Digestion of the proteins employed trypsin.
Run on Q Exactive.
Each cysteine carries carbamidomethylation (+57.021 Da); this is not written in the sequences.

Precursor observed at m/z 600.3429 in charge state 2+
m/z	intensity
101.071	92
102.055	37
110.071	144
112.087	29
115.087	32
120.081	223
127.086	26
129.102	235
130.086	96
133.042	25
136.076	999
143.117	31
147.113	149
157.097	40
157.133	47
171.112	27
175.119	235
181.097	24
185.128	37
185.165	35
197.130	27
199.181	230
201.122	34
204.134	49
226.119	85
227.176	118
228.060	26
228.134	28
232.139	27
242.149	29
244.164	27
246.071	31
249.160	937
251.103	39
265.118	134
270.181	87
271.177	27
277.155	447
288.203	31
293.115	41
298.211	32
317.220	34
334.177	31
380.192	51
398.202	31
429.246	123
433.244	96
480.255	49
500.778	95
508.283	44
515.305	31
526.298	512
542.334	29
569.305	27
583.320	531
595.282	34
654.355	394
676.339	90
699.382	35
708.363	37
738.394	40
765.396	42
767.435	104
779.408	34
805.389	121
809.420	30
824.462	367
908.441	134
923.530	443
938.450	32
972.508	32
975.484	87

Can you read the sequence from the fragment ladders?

The precursor's neutral mass is 1198.671 Da, given m/z 600.3429 and charge 2+.

y ions in order from the C-terminus, measured from water plus a proton (19.018):
y1 147.113: +128.095 = K
y2 204.134: +57.021 = G
y? 429.246: +225.112 = a gap consistent with P + Q
y? 526.298: +97.052 = P
y? 583.320: +57.022 = G
y? 654.355: +71.035 = A
y? 767.435: +113.080 = L/I
y? 824.462: +57.027 = G
y? 923.530: +99.068 = V
From the last y ion to the whole peptide (MH+): 276.15 = a gap consistent with L/I + Y

b series, N-terminal residue first, counted from a proton (1.007):
b2 277.155: +276.148 = a gap consistent with L/I + Y
b? 433.244: +156.089 = a gap consistent with R, or G + V

That gives {276.148}VGLAGP{225.112}GK; these steps do not settle the rest. L stands for leucine or isoleucine, which have the same mass.

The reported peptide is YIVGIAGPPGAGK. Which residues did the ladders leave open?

The gap of 276.148 is YI, calculated 276.147.
The gap of 225.112 is PGA, calculated 225.111.
Its calculated mass is 1198.671 Da, and the precursor gives 1198.671.

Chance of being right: 99%
Fragment assignments: y(1) (147.113) | y(2) (204.134) | y(5) (429.246) | y(6) (526.298) | y(7) (583.320) | y(8) (654.355) | y(9) (767.435) | y(10) (824.462) | y(11) (923.530) | b(2) (277.155) | b(4) (433.244) | y(1)-H2O (129.102) | y(1)-NH3 (130.086) | a(2) (249.160) | int(GI-CO) (143.117) | int(VG) (157.097) | int(IA-CO) (157.133) | int(GI) (171.112) | int(IA) (185.128) | int(AGP) (226.119) | int(GIA) (242.149) | int(IVG) (270.181) | int(PPGAG) (380.192) | imm(Y) (136.076)